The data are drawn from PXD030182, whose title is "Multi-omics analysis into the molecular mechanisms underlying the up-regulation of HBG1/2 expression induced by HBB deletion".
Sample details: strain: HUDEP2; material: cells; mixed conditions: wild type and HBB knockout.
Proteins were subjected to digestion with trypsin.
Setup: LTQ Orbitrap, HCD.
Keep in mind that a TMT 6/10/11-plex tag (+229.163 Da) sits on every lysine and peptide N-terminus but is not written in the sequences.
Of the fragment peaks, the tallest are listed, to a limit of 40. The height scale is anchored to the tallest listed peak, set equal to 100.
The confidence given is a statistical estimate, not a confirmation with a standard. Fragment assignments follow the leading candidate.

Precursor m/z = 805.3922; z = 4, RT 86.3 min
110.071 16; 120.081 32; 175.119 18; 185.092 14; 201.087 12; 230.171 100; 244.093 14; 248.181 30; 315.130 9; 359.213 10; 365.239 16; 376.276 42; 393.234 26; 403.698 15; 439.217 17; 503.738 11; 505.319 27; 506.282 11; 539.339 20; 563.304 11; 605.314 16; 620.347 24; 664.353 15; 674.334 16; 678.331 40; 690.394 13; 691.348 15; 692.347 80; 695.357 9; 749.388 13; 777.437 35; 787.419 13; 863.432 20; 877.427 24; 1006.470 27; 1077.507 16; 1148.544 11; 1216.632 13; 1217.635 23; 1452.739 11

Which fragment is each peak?
376.276: y1 +K; 505.319: y2 +E; 620.347: y3 +D; 749.388: y4 +E; 863.432: y5 +N; 359.213: b1 +E; 506.282: b2 +F; 563.304: b3 +G; 678.331: b4 +D; 877.427: b6 +QA; 1006.470: b7 +E; 1077.507: b8 +A; 1148.544: b9 +A; 315.130: internal-DQA; 120.081: immonium F; 230.171: whole tag

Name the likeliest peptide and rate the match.
EFGDQAEAAQDATLTTTTFQNEDEK
Posterior probability: 99%